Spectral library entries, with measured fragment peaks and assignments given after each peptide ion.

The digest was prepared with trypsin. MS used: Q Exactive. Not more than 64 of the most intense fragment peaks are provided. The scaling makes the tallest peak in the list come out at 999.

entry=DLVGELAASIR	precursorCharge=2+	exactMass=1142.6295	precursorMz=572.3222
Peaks
[79.86, 13]
[80.66, 17]
[80.66, 23]
[81.86, 13]
[84.05, 24] = immonium E-H2O
[84.08, 20]
[86.10, 281] = immonium L/I
[89.87, 19]
[95.08, 14]
[96.25, 15]
[100.76, 20]
[102.06, 30] = immonium E
[113.75, 20]
[120.08, 95]
[124.26, 13]
[129.10, 55] = int. VG-CO
[129.42, 18]
[129.42, 13]
[134.07, 15]
[136.08, 18]
[141.07, 16]
[141.10, 18]
[148.57, 17]
[156.10, 17]
[157.10, 81] = int. VG
[158.90, 12]
[172.30, 17]
[173.13, 24]
[175.12, 130] = y1
[183.11, 29]
[187.07, 18] = int. GE
[191.12, 17]
[201.12, 999] = a2
[213.12, 14]
[229.12, 751] = b2
[258.21, 15]
[286.14, 50] = int. VGE
[288.20, 17] = y2
[298.18, 21]
[300.16, 26] = int. GEL
[304.34, 50]
[328.19, 75] = b3
[360.23, 16]
[375.23, 65] = y3
[382.61, 15]
[385.21, 15] = b4
[399.22, 21] = int. LVGE
[439.74, 13]
[446.27, 124] = y4
[452.92, 15]
[453.04, 17]
[490.97, 14]
[514.25, 16] = b5
[517.31, 242] = y5
[524.73, 16]
[554.11, 15]
[577.26, 14]
[630.39, 227] = y6
[741.42, 16] = y7-H2O
[759.44, 93] = y7
[816.46, 769] = y8
[874.07, 15]
[915.53, 159] = y9
[967.00, 15]
Assignment confidence: 0.99

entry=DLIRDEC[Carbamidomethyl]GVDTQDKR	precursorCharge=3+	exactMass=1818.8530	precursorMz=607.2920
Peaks
[126.06, 21]
[129.10, 211] = int. GV-CO
[130.09, 25]
[133.04, 158] = immonium C(cam)
[143.08, 21]
[144.07, 23]
[147.11, 18]
[157.10, 75] = int. GV
[158.09, 23] = y1-NH3
[175.12, 399] = y1
[183.11, 20]
[189.09, 56] = int. DT-CO
[201.12, 861] = a2
[204.77, 159]
[204.78, 35]
[204.78, 22]
[204.78, 25]
[217.08, 55] = int. DT
[218.06, 48] = int. C[Carbamidomethyl]G
[225.04, 27]
[229.12, 285] = b2
[230.11, 27] = int. TQ
[239.09, 24]
[244.09, 18] = int. QD
[286.19, 23] = y2-NH3
[303.21, 999] = y2
[324.18, 25] = y5++
[342.20, 24] = b3
[345.14, 25] = int. DTQ
[401.18, 26] = int. RDE
[401.21, 19] = y3-NH3
[418.24, 132] = y3
[421.21, 25]
[486.27, 27]
[498.30, 58] = b4
[514.26, 22] = int. IRDE
[529.27, 26] = y4-NH3
[531.29, 23]
[546.30, 156] = y4
[583.28, 32]
[613.33, 71] = b5
[629.34, 22] = y5-H2O
[630.32, 20] = y5-NH3
[646.30, 65]
[647.35, 446] = y5
[714.38, 55] = a6
[731.31, 23]
[742.37, 227] = b6
[744.36, 130] = y6-H2O
[746.35, 25]
[762.37, 771] = y6
[844.40, 19]
[861.44, 86] = y7
[870.38, 33]
[874.41, 33] = a7
[902.40, 68] = b7
[918.46, 133] = y8
[931.43, 100] = a8
[941.41, 19] = b8-H2O
[945.41, 23]
[959.42, 709] = b8
[1030.50, 68] = a9
[1058.49, 125] = b9
[1173.52, 156] = b10
Assignment confidence: 0.99

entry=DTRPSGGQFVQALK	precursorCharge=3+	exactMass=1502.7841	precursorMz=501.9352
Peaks
[104.05, 94]
[110.07, 307]
[115.05, 77] = int. GG
[120.08, 999] = immonium F
[129.07, 123]
[129.10, 275] = y1-H2O
[130.09, 170] = y1-NH3
[133.06, 40]
[136.08, 351]
[143.12, 181]
[144.07, 101]
[147.11, 334] = y1
[155.08, 35]
[157.10, 35] = int. PS-CO
[157.13, 68]
[159.08, 72]
[159.11, 70]
[171.11, 126]
[173.13, 82]
[175.12, 181]
[182.09, 34]
[185.09, 31] = int. PS
[185.16, 37]
[186.09, 35] = int. GQ
[187.11, 41]
[189.09, 150] = a2
[200.10, 40] = int. QA
[217.14, 41]
[219.15, 120]
[228.13, 88] = int. VQ
[229.12, 36]
[237.12, 71]
[260.20, 161] = y2
[266.16, 75]
[270.18, 36]
[274.19, 110]
[284.17, 96]
[299.17, 85] = int. VQA
[304.34, 66]
[316.16, 71]
[331.23, 139] = y3
[373.18, 160] = b3
[375.20, 77] = int. QFV
[377.19, 139]
[385.21, 34]
[441.28, 99] = y4-H2O
[442.27, 117] = y4-NH3
[446.24, 78] = int. FVQA
[459.29, 240] = y4
[472.26, 36]
[556.28, 73]
[557.27, 33] = b5
[558.36, 214] = y5
[587.33, 80]
[614.29, 84] = b6
[617.29, 32]
[671.31, 205] = b7
[688.34, 151]
[705.43, 257] = y6
[771.37, 66] = a8
[786.42, 40]
[799.37, 219] = b8
[818.42, 35]
[946.43, 40] = b9
Assignment confidence: 0.99